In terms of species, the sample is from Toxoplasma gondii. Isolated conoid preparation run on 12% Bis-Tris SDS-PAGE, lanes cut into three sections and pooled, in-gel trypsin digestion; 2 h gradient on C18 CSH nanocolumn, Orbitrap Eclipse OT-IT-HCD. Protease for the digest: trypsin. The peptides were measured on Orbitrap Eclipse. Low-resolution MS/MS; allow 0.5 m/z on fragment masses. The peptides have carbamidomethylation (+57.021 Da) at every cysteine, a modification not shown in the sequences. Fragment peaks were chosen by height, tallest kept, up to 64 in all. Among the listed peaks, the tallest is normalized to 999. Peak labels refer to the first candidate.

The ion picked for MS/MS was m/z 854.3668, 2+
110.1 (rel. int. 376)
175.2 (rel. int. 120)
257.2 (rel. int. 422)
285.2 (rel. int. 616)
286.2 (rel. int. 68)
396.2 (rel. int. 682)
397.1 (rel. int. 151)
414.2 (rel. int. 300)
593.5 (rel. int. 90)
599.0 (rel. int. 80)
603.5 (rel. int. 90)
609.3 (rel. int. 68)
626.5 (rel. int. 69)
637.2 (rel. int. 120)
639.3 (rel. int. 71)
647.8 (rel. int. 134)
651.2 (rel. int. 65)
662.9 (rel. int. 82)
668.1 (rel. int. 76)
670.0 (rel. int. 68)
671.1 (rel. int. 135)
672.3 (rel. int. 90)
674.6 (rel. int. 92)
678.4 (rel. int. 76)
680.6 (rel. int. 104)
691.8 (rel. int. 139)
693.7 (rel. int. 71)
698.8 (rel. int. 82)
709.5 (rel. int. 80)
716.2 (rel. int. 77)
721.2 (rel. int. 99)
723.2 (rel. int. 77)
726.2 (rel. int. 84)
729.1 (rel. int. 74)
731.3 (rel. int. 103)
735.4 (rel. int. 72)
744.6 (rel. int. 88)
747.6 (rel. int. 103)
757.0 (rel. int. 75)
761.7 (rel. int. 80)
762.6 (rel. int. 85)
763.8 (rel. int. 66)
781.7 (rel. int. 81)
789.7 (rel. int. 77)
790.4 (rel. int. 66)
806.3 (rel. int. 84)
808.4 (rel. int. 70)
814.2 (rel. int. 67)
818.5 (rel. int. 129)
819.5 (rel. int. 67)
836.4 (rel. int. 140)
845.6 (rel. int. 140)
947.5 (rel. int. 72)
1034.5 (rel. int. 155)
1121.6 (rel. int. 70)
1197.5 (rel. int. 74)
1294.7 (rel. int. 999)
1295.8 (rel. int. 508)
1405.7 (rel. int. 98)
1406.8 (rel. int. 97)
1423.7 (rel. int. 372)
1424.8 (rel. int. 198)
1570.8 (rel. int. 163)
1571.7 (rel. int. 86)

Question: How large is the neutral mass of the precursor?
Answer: (m/z − 1.00728) × 2 = 1706.719 Da.

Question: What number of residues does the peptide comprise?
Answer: 13 residues in total.

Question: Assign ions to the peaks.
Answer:
- y(1), 175.2
- y(6), 818.5
- y(7), 947.5
- y(8), 1034.5
- y(9), 1197.5
- y(10), 1294.7
- y(10)²⁺, 647.8
- y(11), 1423.7
- y(12), 1570.8
- b(2), 285.2
- b(3), 414.2
- y(11)-H2O, 1405.7
- b(3)-H2O, 396.2
- a(2), 257.2
- prec-H2O²⁺, 845.6
- b(3)-H2O 13C, 397.1
- y(6) 13C, 819.5
- y(10) 13C, 1295.8
- y(11)-H2O 13C, 1406.8
- y(11) 13C, 1424.8
- y(12) 13C, 1571.7

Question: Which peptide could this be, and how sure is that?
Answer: HFEPYSEQEQEER (99%)

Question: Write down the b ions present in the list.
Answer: b2 and b3.

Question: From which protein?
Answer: Cytochrome c1, heme protein (TGME49_246540, A0A125YTU2), residues 108 to 120.

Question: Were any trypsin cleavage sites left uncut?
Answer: Missed sites: 0.

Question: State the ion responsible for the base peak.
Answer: Assignment for m/z 1294.7: y(10), i.e. the last 10 residues (PYSEQEQEER), charge 1+.